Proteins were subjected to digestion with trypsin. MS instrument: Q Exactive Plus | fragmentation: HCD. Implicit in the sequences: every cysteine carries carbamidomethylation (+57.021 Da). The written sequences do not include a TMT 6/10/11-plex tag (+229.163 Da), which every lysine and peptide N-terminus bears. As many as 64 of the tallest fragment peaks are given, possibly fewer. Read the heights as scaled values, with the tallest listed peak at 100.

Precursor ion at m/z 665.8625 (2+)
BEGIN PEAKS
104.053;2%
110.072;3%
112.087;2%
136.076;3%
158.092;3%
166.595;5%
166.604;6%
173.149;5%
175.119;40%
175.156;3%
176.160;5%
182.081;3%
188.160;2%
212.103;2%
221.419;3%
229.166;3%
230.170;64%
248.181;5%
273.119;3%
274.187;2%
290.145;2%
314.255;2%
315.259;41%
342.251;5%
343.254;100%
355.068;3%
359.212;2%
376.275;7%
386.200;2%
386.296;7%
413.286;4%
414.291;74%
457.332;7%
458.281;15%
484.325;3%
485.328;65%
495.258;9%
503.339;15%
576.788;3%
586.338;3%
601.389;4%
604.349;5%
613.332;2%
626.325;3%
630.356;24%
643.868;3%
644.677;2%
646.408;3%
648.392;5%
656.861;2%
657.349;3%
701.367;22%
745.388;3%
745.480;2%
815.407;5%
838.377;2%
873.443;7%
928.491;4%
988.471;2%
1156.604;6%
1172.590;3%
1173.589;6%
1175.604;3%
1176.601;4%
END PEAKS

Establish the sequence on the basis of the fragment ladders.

Precursor m/z 665.8625 at 2+ works out to 1329.710 Da neutral mass.

y series, C-terminal end first, starting from the mass of water plus a proton (19.018):
y1 175.119: +156.101 = R
y2 290.145: +115.026 = D
y? 630.356: +340.211 = an unresolved gap
y? 745.388: +115.032 = possibly D
y? 873.443: +128.055 = Q
y? 988.471: +115.028 = D
MH+ minus the last y ion: 342.25 = L/I with the terminal +229.16

The b-ion series, read from the N-terminus, with a start of 1.007 (one proton):
b1 343.254: +342.247 = L/I with the terminal +229.16
b2 458.281: +115.027 = D
b3 586.338: +128.057 = Q
b4 701.367: +115.029 = possibly D
b5 815.407: +114.040 = N
b6 928.491: +113.084 = L/I
b8 1156.604: +228.113 = a gap that could be D + L/I, or E + V, or M + P
Gap from the last b ion to MH+ - H2O: 156.10 = R

Given the precursor mass, the b ion at 928.491 and the y ion at 290.145 break bonds that are 113.09 apart: L/I

These steps get as far as LDQ(115.029 Da)NLLDR, leaving the gaps open. Mass does not tell L from I, so L stands for either.

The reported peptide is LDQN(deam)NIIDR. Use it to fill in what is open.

- N(deam): calculated 115.027, observed 115.029
Calculated mass 1329.709 Da; observed 1329.710 Da.

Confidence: very high
Explained peaks: {"immonium R-NH3": 112.087, "y1-NH3+": 158.092, "y1+": 175.119, "whole tag": 230.170, "y2-NH3+": 273.119, "y2+": 290.145, "a1+": 315.259, "b1+": 343.254, "y3-NH3+": 386.200, "b2+": 458.281, "b3+": 586.338, "y5-NH3+": 613.332, "y5+": 630.356, "precursor-H2O++": 656.861, "precursor-NH3++": 657.349, "b4+": 701.367, "y6+": 745.388, "b5+": 815.407, "y7+": 873.443, "b6+": 928.491, "y8+": 988.471, "b8+": 1156.604}